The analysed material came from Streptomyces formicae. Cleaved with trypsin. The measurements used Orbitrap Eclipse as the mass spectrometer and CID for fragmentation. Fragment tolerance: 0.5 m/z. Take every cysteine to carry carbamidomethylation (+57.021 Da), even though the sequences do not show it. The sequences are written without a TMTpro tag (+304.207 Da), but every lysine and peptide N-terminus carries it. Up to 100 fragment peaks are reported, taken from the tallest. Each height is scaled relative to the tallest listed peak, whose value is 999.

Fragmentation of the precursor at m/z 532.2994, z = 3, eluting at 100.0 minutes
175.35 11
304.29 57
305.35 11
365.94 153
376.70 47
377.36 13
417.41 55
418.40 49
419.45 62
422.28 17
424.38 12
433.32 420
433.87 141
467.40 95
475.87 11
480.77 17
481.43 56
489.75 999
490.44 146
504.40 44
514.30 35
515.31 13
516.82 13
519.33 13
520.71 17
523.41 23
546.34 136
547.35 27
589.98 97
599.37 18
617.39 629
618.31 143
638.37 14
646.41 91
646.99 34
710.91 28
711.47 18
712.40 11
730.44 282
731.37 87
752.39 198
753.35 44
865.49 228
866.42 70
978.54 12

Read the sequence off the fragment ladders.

At charge 3+, a precursor m/z of 532.2994 gives a neutral mass of 1593.876 Da.

y ladder (C-terminus first), start = water + proton (19.018):
y2 304.29: +285.27 = a gap that may be E + R, or V + W (this step gives no order)
y3 417.41: +113.12 = L/I
y4 546.34: +128.93 = E
y5 617.39: +71.05 = A
y6 730.44: +113.05 = L/I
From the last y ion to the intact peptide (MH+): 864.44 = a gap that may be K(+304.21) + Q, after taking off the terminal +304.21 (this step gives no order)

From the N-terminus, the b series, with one proton (1.007) as its origin:
b2 523.41: +522.40 = a gap that may be A + F, or A + M(+15.99), or M + S, after taking off the terminal +304.21 (this step gives no order)
b3 638.37: +114.96 = D
b4 752.39: +114.02 = N
b5 865.49: +113.10 = L/I

These steps get as far as [522.40]DNLLAEL[285.27], leaving the gaps open. Mass does not tell L from I, so L stands for either.

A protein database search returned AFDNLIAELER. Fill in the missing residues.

522.40 = [TMTpro]-AF (calculated 522.313)
285.27 = ER (calculated 285.144)
The peptide's calculated mass is 1593.869 Da.

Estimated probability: 99%
Identified fragments:
304.29: y2
365.94: y6++
376.70: b4++
417.41: y3
433.32: b5++
489.75: b6++
523.41: b2
546.34: y4
547.35: y4 13C
589.98: b8++
617.39: y5
618.31: y5 13C
638.37: b3
646.41: b9++
710.91: b10++
730.44: y6
731.37: y6 13C
752.39: b4
753.35: b4 13C
865.49: b5
866.42: b5 13C